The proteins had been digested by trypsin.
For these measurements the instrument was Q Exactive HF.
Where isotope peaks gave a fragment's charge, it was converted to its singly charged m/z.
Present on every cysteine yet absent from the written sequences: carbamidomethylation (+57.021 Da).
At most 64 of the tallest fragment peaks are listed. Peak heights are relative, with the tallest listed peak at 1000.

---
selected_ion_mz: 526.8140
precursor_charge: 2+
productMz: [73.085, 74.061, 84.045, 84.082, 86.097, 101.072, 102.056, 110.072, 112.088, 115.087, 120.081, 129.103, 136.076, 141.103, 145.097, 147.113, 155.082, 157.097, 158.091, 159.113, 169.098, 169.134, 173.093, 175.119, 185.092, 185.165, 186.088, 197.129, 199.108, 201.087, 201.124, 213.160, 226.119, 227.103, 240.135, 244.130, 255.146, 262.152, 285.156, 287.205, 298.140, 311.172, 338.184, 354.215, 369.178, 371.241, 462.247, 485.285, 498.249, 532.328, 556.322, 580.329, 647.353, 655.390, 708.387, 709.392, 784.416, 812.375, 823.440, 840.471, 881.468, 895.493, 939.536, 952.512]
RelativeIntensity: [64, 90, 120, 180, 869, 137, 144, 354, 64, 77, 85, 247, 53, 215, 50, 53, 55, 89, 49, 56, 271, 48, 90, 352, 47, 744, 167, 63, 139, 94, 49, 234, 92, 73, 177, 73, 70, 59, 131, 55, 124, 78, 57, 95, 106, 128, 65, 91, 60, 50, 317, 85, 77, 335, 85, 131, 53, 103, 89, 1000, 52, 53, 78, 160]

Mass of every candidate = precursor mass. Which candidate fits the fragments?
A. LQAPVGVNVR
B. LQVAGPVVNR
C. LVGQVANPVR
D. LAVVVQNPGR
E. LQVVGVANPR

It is C, LVGQVANPVR. Counting the matched b and y ions gives 2 for A, 2 for B, 8 for C, 2 for D and 3 for E.

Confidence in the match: high
Matched peaks:
mz,ion
175.119,y1
371.241,y3
485.285,y4
556.322,y5
655.390,y6
840.471,y8
939.536,y9
213.160,b2
158.091,y1-NH3
354.215,y3-NH3
823.440,y8-NH3
185.165,a2
129.103,VG-CO internal
157.097,VG internal
169.134,PV-CO internal
186.088,GQ internal
197.129,PV internal
285.156,VGQ internal
311.172,NPV internal
84.045,Q-NH3 immonium
86.097,L/I immonium
101.072,Q immonium
112.088,R-NH3 immonium